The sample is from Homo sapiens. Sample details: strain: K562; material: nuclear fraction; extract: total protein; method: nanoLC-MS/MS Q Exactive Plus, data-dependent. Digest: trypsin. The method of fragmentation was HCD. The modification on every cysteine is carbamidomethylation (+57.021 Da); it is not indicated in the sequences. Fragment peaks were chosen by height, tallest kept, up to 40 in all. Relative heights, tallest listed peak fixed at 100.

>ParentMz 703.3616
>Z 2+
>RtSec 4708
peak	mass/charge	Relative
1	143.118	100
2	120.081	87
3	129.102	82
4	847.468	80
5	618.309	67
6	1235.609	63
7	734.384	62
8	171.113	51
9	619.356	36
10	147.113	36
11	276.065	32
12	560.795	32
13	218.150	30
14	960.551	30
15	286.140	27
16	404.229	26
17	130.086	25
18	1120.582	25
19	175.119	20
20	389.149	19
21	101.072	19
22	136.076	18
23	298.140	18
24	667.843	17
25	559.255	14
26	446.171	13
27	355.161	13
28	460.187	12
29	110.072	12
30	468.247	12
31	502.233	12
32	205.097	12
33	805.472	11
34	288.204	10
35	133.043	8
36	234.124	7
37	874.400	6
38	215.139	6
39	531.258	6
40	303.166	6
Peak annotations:
y1: 147.11
y2: 218.15
y3: 404.23
y5: 619.36
y6: 734.38
y7: 847.47
y8: 960.55
y9: 1120.58
y9²⁺: 560.80
y10: 1235.61
y10²⁺: 618.31
y11²⁺: 667.84
b2: 171.11
b3: 286.14
b4: 446.17
b5: 559.26
b8: 874.40
y1-H2O: 129.10
y1-NH3: 130.09
a2: 143.12
a5: 531.26
internal-DC: 276.07
internal-DCL: 389.15
internal-DCLL: 502.23
immonium C(cam): 133.04
Hits:
1. AVDCLLDSKWAK (almost certain)
Mods: only the fixed ones | Theoretical neutral mass: 1404.7071 Da | Cleavages seen: 11 of 11 | Protein: Translocation protein SEC62 (SEC62, Q99442) | Organism: Homo sapiens | Observed mass: 1404.709 Da